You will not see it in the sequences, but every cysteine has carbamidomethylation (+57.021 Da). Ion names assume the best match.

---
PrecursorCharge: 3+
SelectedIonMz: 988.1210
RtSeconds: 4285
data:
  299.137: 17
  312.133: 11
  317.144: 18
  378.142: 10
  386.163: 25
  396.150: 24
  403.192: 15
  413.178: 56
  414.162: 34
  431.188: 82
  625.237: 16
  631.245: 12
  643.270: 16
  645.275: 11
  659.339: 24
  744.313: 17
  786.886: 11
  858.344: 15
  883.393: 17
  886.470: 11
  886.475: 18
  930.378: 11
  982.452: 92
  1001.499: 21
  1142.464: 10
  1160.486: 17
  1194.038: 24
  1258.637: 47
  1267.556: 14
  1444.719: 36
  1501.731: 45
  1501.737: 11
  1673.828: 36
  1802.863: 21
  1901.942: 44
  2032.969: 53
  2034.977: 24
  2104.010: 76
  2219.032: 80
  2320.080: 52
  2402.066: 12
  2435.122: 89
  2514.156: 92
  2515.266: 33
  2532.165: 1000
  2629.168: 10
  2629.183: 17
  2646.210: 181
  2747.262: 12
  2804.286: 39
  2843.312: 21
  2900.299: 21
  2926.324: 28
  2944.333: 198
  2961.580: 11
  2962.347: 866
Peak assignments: 659.339 is y6; 886.475 is y8 +NL; 1001.499 is y9 +D; 1258.637 is y12 +GSL; 1444.719 is y13 +W; 1501.737 is y14 +G; 786.886 is y15 2+ +A; 1673.828 is y16 +T; 1802.863 is y17 +E; 1901.942 is y18 +V; 2032.969 is y19 +M; 2104.010 is y20 +A; 2219.032 is y21 +D; 2320.080 is y22 +T; 2435.122 is y23 +D; 2532.165 is y24 +P; 2646.210 is y25 +N; 2747.262 is y26 +T; 2804.286 is y27 +G; 317.144 is b4; 431.188 is b5 +N; 643.270 is b7 +PD; 744.313 is b8 +T; 930.378 is b10 +DA; 1160.486 is b12 +MV; 2514.156 is y24-H2O; 2629.183 is y25-NH3; 2843.312 is y28-H2O; 299.137 is b4-H2O; 413.178 is b5-H2O; 414.162 is b5-NH3; 1142.464 is b12-H2O; 403.192 is a5; 982.452 is prec-NH3 3+; 2962.347 is prec
Call: TGGTNPDTDAMVETAGWGSLDNLGSRPDK
P(correct): 0.99
Other candidates: none
Modified residues: none | Elemental formula: C122H192N36O48S | Calculated mass: 2961.3410 Da | Cleavages seen: 19 of 28 | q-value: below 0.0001 | Order not shown by the fragments: T1-G2, G18-L20, N22-L23, G24-K29

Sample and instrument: The digest was prepared with trypsin. Run on timsTOF Pro.